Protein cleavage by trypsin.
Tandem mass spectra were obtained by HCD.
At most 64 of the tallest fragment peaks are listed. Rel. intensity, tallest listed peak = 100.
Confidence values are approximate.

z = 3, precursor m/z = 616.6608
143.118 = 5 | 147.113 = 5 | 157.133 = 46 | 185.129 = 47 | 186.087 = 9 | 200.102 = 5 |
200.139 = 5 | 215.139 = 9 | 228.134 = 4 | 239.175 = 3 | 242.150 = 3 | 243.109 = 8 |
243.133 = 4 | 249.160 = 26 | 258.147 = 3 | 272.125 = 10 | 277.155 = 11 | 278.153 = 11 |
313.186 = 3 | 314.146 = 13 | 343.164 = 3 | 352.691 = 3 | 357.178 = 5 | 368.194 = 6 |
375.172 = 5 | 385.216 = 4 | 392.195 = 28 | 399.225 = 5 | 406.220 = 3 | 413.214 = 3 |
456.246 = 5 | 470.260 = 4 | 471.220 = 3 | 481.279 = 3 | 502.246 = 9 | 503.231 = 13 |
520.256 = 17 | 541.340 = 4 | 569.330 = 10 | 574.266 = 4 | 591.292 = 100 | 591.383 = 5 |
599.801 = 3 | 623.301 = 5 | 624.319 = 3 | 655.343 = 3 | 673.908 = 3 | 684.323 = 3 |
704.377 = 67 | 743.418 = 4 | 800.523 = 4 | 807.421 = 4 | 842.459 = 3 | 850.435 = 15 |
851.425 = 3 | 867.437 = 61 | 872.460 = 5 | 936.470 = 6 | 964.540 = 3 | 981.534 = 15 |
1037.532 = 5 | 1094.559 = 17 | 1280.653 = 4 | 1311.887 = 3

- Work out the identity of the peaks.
  y1: 147.113
y2: 278.153
y3: 392.195
y4: 520.256
y5: 591.292
y6: 704.377
y6++: 352.691
y7: 867.437
y9: 1037.532
y10: 1094.559
b2: 185.129
b4: 399.225
b5: 456.246
b6: 569.330
b11: 981.534
y3-NH3: 375.172
y4-H2O: 502.246
y4-NH3: 503.231
y5-NH3: 574.266
b10-H2O: 850.435
b10-NH3: 851.425
a2: 157.133
internal-GQ: 186.087
internal-AQ: 200.102
internal-GIG: 228.134
internal-QN: 243.109
internal-IY-CO: 249.160
internal-VDG: 272.125
internal-IY: 277.155
internal-LAQ: 313.186
internal-AQN: 314.146

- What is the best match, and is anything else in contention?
  ALVDGIGQGGIYLAQNMK
How sure: 0.99

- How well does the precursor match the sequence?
  Calc. m/z 616.6610, error -0.3 ppm.

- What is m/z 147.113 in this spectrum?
  At m/z 147.113: y1, corresponding to the last residue (K), charge 1+.

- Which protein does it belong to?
  Protein dehydratase (B9G79_14660, A0A1Z3NB62, Bdellovibrio bacteriovorus), residues 64 to 81.